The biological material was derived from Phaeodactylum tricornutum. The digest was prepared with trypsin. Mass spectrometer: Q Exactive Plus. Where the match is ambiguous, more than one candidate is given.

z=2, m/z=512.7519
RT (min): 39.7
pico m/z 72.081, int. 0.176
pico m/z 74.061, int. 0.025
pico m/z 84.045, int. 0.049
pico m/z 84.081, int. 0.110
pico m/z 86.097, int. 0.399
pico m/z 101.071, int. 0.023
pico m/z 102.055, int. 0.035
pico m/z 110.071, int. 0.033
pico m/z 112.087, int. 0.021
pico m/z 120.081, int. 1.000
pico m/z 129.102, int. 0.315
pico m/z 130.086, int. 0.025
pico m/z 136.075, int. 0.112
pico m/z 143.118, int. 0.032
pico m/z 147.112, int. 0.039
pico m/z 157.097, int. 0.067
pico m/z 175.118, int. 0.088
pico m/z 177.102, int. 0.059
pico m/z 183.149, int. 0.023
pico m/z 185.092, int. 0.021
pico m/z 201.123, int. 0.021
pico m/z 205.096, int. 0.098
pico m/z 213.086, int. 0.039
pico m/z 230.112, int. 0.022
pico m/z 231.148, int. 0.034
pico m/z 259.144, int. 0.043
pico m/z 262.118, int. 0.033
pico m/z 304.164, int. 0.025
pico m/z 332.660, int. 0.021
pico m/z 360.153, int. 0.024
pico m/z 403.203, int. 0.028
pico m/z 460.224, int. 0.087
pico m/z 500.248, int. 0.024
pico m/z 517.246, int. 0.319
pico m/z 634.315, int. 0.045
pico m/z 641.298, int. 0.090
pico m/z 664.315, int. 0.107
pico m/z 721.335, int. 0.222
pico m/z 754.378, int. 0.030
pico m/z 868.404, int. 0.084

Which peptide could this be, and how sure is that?
#1 GVFGFGGGGNR [very high, 99%]

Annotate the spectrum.
72.081 is imm(V), 112.087 is imm(R-NH3), 120.081 is imm(F), 129.102 is a(2), 157.097 is b(2), 175.118 is y(1), 177.102 is internal-FG-CO, 205.096 is internal-FG, 262.118 is internal-GFG, 304.164 is b(3), 332.660 is y(7)(2+), 403.203 is y(4), 460.224 is y(5), 517.246 is y(6), 664.315 is y(7), 721.335 is y(8), 868.404 is y(9)

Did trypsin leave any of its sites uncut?
There are none.

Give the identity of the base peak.
The ion observed at m/z 120.081 is imm(F). It represents the immonium ion of phenylalanine.